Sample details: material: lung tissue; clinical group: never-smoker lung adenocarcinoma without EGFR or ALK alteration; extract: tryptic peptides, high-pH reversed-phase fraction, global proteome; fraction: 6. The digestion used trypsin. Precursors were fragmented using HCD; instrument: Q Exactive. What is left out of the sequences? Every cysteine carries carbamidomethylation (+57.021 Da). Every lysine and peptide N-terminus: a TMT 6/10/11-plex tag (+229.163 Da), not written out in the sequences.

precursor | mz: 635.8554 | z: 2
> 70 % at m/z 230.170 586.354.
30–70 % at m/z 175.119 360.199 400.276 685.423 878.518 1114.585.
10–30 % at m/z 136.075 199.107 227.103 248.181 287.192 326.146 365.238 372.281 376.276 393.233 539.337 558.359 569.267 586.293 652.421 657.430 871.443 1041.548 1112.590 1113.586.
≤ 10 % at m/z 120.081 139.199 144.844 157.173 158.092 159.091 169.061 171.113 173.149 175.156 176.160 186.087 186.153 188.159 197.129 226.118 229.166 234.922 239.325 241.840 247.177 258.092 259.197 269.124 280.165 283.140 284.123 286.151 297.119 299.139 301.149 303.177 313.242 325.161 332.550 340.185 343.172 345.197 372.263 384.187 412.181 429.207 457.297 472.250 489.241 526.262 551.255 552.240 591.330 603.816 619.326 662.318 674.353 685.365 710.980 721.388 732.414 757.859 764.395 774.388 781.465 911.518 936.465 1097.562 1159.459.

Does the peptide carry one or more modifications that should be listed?
No, none.

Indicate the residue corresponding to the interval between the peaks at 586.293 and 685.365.
Observed 99.072, residue mass 99.068, matched to valine (V).

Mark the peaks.
175.119	y1 +R
303.177	y2 +Q
360.199	y3 +G
489.241	y4 +E
586.293	y5 +P
685.365	y6 +V
871.443	y7 +W
287.192	b1 +G
400.276	b2 +L
586.354	b3 +W
685.423	b4 +V
911.518	b6 +PE
158.092	y1-NH3
286.151	y2-NH3
343.172	y3-NH3
569.267	y5-NH3
259.197	a1
372.281	a2
558.359	a3
657.430	a4
186.087	internal-GQ
197.129	internal-VP
199.107	internal-PE-CO
227.103	internal-PE
284.123	internal-PEG
412.181	internal-PEGQ
159.091	W immonium
230.170	tag ion

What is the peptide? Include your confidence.
GLWVPEGQR
Assignment confidence: very likely, 90%
Competing matches: n/a

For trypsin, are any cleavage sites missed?
No missed cleavages.